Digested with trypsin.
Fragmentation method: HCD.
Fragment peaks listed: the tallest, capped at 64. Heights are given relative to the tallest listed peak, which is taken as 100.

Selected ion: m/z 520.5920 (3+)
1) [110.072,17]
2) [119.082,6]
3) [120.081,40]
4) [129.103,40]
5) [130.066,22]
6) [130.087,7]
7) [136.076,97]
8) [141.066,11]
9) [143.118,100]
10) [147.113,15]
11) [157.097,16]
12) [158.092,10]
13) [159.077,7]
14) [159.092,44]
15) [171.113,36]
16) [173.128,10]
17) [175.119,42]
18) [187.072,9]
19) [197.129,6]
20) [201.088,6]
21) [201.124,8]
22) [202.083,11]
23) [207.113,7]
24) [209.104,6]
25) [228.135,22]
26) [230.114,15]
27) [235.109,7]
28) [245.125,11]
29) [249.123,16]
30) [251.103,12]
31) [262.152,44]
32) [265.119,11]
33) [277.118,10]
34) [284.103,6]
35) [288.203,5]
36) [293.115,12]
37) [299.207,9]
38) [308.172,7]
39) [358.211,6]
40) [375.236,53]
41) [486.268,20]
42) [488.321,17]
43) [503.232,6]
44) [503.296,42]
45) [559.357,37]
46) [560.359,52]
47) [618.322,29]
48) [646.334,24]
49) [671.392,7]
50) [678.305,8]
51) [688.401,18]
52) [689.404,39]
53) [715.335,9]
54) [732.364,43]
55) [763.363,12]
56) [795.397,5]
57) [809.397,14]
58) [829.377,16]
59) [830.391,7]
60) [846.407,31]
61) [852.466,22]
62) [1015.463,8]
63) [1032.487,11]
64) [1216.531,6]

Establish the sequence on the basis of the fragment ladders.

Precursor m/z 520.5920 at 3+ works out to 1558.754 Da neutral mass.

Stepping through the y ions from the C-terminus, beginning from water plus a proton (19.018):
y1 175.119: +156.101 = R
y2 262.152: +87.033 = S
y3 375.236: +113.084 = L/I
y4 503.296: +128.060 = Q
y5 618.322: +115.026 = D
y6 732.364: +114.042 = N
y7 846.407: +114.043 = N
y8 1032.487: +186.080 = W
Last y ion to whole peptide (MH+): 527.27 = an open gap

Beginning at a proton (1.007), read the b ions from the N-terminus:
b2 171.113: +170.106 = possibly A + V, or G + L/I
b3 228.135: +57.022 = G

b 228.135 plus y 1032.487 differs from the neutral mass plus two protons by 300.15 = an open gap

From these steps alone: {170.106}G{300.15}WNNDQLSR. Mass does not tell L from I, so L stands for either.

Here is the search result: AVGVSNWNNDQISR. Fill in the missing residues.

The gap of 170.106 is AV, calculated 170.106.
The gap of 300.15 is VSN, calculated 300.143.
The peptide's calculated mass is 1558.749 Da.

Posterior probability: 99%
Annotated peaks:
175.12 y1
262.15 y2
375.24 y3
503.30 y4
618.32 y5
732.36 y6
846.41 y7
1032.49 y8
171.11 b2
228.14 b3
158.09 y1-NH3
245.13 y2-NH3
358.21 y3-NH3
486.27 y4-NH3
715.34 y6-NH3
829.38 y7-NH3
1015.46 y8-NH3
1216.53 y10-NH3
143.12 a2
129.10 internal VG-CO
157.10 internal VG
173.13 internal IS-CO
201.12 internal IS
202.08 internal SN
159.09 Imm-W